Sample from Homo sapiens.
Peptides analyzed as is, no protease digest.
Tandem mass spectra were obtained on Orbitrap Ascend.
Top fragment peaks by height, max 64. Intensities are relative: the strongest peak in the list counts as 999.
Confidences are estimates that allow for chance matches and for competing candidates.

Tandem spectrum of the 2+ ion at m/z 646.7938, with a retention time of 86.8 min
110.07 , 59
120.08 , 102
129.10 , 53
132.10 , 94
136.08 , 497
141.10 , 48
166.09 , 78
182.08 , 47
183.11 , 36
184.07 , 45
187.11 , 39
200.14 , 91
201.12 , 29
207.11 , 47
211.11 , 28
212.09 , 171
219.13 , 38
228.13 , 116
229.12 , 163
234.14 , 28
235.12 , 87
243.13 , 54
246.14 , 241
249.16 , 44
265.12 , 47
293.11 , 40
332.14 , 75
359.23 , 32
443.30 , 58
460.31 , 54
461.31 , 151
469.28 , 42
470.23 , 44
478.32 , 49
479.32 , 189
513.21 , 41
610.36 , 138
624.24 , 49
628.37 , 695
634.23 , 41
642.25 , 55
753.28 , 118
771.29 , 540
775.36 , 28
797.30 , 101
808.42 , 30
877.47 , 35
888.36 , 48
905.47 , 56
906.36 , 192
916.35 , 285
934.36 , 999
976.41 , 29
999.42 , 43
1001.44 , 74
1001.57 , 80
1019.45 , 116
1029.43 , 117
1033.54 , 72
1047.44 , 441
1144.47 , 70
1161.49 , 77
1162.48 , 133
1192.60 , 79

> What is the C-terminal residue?
It is leucine or isoleucine (L/I).

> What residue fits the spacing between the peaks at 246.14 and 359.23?
The interval measures 113.09 and matches leucine or isoleucine (L/I), residue mass 113.08.

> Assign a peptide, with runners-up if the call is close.
- HPDYEEYINL, 99%

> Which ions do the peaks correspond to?
y_1 +L (132.10), y_2 +N (246.14), y_3 +I (359.23), b_2 +HP (235.12), b_4 +DY (513.21), b_5 +E (642.25), b_6 +E (771.29), b_7 +Y (934.36), b_8 +I (1047.44), b_9 +N (1161.49), y_2-H2O (228.13), y_2-NH3 (229.12), b_3-H2O (332.14), b_5-H2O (624.24), b_6-H2O (753.28), b_7-H2O (916.35), b_8-H2O (1029.43), b_9-NH3 (1144.47), a_7 (906.36), a_8 (1019.45), internal YE-CO (265.12), internal YE (293.11), internal PDYEE (634.23), internal PDYEEY (797.30), imm. H (110.07), imm. Y (136.08)

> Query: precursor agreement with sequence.
theoretical_mz=646.7933; error=+0.7 ppm.

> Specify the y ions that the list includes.
y1, y2 and y3.

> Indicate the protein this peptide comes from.
Rho GTPase-activating protein 5 (ARHGAP5, Q13017), residues 300 to 309.

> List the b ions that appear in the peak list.
b2, b4, b5, b6, b7, b8 and b9.